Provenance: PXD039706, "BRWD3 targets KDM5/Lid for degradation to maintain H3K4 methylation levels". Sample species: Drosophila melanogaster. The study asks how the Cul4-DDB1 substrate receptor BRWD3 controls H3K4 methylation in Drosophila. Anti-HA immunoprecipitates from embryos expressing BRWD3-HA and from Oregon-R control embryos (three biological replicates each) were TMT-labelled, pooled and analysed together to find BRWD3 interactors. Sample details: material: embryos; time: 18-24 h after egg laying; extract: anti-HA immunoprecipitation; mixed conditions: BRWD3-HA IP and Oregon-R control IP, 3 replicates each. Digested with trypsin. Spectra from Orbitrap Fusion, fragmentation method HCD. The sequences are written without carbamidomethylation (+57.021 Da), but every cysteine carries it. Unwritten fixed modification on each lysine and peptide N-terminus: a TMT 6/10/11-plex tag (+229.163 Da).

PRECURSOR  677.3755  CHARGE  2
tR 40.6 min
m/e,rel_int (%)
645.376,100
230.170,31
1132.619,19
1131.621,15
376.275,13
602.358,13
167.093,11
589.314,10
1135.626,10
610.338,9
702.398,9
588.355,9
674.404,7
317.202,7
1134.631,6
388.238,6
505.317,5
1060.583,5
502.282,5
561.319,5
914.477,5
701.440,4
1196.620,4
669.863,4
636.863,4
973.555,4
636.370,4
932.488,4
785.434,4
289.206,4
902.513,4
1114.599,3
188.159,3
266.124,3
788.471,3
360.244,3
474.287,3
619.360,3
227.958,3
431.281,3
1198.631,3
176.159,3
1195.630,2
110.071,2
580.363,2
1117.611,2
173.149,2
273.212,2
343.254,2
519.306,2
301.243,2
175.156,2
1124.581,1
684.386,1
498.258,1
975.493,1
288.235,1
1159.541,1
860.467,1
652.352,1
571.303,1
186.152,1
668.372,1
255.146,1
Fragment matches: y1 376.275 | y2 505.317 | y3 652.352 | b1 317.202 | b2 388.238 | b3 502.282 | b4 589.314 | b5 702.398 | y3-CH4SO 588.355 | y4-CH4SO 701.440 | y5-CH4SO 788.471 | y6-CH4SO 902.513 | y7-CH4SO 973.555 | b4-H2O 571.303 | b5-H2O 684.386 | b6-CH4SO 785.434 | b7-CH4SO 914.477 | a1 289.206 | a2 360.244 | a3 474.287 | a4 561.319 | a5 674.404 | precursor-CH4SO++ 645.376 | precursor-H2O++ 668.372 | whole tag 230.170
Peptide call: SANSLM[+15.9949]EK
Match confidence: secure
Alternatives: -
PTMs: oxidation on M6 | Molecular formula: C51[13C]8H102N12[15N]2O19S | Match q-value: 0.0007 | Protein: Ribonucleoside-diphosphate reductase subunit M2 (RnrS, P48592) | Location: 57-64 | Precursor neutral mass: 1352.736 Da